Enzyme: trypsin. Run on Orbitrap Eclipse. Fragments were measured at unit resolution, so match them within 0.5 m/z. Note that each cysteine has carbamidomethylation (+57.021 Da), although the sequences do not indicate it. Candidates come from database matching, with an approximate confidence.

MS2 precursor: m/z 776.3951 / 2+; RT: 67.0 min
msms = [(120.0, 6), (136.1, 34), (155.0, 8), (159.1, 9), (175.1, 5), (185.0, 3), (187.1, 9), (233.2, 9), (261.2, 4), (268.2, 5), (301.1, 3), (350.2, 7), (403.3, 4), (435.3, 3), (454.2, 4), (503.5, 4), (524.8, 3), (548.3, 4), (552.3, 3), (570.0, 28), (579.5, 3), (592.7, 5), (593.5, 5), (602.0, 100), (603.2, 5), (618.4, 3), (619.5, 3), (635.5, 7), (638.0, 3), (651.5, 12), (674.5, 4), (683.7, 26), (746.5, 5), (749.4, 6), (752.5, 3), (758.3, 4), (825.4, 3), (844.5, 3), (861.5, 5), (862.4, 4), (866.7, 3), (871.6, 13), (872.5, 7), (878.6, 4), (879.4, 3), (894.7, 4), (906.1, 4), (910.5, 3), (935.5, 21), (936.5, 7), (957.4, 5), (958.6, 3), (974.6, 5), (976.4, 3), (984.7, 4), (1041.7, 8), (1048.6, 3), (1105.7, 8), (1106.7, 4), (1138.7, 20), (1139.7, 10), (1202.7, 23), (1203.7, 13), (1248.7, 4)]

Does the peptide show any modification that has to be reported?
Affirmative: oxidation on M13.

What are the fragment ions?
602.0 -> y11++ | 136.1 -> imm Y | 683.7 -> y12++ | 1202.7 -> y11 | 935.5 -> y8 | 1203.7 -> y11 iso1 | 159.1 -> a2 | 187.1 -> b2 | 1105.7 -> y10 | 936.5 -> y8 iso1 | 635.5 -> y5 | 350.2 -> b3 | 749.4 -> y6 | 175.1 -> y1 | 861.5 -> y7-NH3 | 878.6 -> y7 | 1106.7 -> y10 iso1 | 548.3 -> y4 | 674.5 -> b7 | 435.3 -> y3 | 618.4 -> y5-NH3 | 1048.6 -> y9 | 524.8 -> y9++ | 879.4 -> y7 iso1

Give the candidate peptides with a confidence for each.
SVYPGLGENSLLM(+15.99)R 0.99

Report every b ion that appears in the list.
b2, b3 and b7.

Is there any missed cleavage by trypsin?
None were missed.

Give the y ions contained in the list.
y1, y3, y4, y5, y6, y7, y8, y9, y10, y11 and y12.